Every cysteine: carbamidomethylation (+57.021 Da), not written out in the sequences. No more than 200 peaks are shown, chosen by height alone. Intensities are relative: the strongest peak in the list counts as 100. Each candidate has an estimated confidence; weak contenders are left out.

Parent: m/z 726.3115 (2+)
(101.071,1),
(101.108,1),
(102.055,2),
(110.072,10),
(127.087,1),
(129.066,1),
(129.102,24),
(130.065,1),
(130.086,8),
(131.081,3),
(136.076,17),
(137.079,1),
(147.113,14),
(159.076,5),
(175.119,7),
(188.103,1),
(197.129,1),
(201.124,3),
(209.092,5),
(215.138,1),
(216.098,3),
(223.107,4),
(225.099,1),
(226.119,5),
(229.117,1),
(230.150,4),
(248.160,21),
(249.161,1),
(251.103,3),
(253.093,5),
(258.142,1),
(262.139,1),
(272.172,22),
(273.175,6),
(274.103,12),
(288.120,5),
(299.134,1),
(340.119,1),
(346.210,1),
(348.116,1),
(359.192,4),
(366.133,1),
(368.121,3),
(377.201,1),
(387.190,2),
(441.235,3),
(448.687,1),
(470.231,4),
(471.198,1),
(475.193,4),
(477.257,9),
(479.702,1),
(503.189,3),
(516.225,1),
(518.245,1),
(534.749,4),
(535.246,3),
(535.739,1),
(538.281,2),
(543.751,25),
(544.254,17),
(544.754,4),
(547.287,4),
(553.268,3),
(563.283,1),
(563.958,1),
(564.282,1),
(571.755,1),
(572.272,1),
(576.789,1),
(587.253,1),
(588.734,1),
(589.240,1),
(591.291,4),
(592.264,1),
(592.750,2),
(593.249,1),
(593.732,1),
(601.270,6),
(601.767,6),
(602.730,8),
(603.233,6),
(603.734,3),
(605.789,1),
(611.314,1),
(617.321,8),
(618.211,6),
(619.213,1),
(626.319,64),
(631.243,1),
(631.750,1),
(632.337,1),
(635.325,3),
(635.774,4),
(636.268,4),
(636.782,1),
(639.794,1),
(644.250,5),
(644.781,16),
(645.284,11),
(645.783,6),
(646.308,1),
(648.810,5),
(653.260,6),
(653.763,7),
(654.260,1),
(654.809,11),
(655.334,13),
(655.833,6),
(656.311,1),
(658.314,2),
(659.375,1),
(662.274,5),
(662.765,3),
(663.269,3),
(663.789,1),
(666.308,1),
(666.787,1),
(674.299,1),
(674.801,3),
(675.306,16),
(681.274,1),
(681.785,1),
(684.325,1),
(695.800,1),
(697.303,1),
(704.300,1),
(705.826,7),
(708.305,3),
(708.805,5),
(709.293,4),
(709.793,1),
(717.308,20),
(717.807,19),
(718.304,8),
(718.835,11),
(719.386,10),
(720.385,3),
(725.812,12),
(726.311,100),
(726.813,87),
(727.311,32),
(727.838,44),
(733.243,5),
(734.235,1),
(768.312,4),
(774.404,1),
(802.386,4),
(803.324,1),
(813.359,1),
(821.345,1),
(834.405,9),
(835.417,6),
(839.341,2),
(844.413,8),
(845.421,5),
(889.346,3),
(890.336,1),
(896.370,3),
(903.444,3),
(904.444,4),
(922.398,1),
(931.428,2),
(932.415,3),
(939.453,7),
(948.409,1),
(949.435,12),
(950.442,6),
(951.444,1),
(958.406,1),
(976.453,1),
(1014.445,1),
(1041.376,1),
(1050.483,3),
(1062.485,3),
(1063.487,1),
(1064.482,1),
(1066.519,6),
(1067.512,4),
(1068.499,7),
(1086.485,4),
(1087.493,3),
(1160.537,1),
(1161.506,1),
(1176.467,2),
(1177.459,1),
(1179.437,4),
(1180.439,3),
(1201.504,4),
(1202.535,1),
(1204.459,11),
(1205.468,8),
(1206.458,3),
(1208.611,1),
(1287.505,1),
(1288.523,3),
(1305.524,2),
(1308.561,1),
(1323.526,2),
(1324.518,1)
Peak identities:
y1 147.113
y2 248.160
y3 377.201
y4 563.283
y5 719.386
y6 834.405
y7 949.435
y8 1086.485
y8++ 543.751
y9 1201.504
y9++ 601.270
y10++ 644.781
b2 251.103
b3 366.133
b4 503.189
b5 618.211
b6 733.243
b7 889.346
b9 1204.459
b9++ 602.730
b10 1305.524
b10++ 653.260
y1-H2O 129.102
y1-NH3 130.086
y2-H2O 230.150
y3-H2O 359.192
y7-H2O 931.428
y7-NH3 932.415
y8-H2O 1068.499
y8-H2O++ 534.749
y9-H2O++ 592.264
y9-NH3++ 592.750
y10-H2O++ 635.774
y10-NH3++ 636.268
b3-H2O 348.116
b9-H2O++ 593.732
b10-H2O 1287.505
b10-H2O++ 644.250
a2 223.107
a4 475.193
a9 1176.467
prec-H2O++ 717.308
prec++ 726.311
DH-CO internal 225.099
DH internal 253.093
DHD internal 368.121
DRWE internal 587.253
K immonium 101.108
E immonium 102.055
H immonium 110.072
Y immonium 136.076
Y immonium isotope 137.079
y2 isotope 249.161
y8++ isotope 544.254
y8++ 2nd isotope 544.754
y9-NH3++ isotope 593.249
y9++ isotope 601.767
b9++ isotope 603.233
b9++ 2nd isotope 603.734
b5 isotope 619.213
y10++ isotope 645.284
y10++ 2nd isotope 645.783
b10++ isotope 653.763
b10++ 2nd isotope 654.260
prec-H2O++ isotope 717.807
prec-H2O++ 2nd isotope 718.304
y5 isotope 720.385
prec++ isotope 726.813
prec++ 2nd isotope 727.311
y7 isotope 950.442
y7 2nd isotope 951.444
y8 isotope 1087.493
b9 isotope 1205.468
Candidate peptides: {"YSDHDDRWETK": "confident, 99%"}
Modified residues: none | Precursor mass error: -2.0 ppm | Cleavages seen: 10 of 10 | Neutral mass: 1450.608 Da | Order not shown by the fragments: none

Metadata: The sample analysed here came from Homo sapiens. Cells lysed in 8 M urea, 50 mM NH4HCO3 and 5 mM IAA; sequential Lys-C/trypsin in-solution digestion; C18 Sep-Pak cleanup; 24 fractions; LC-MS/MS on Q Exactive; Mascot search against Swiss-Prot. Sample conditions: run type: fraction series; strain: MHCC97H; material: cells; health: hepatocellular carcinoma; method: Q Exactive, data-dependent LC-MS/MS; fraction: fraction 15. These are HCD spectra.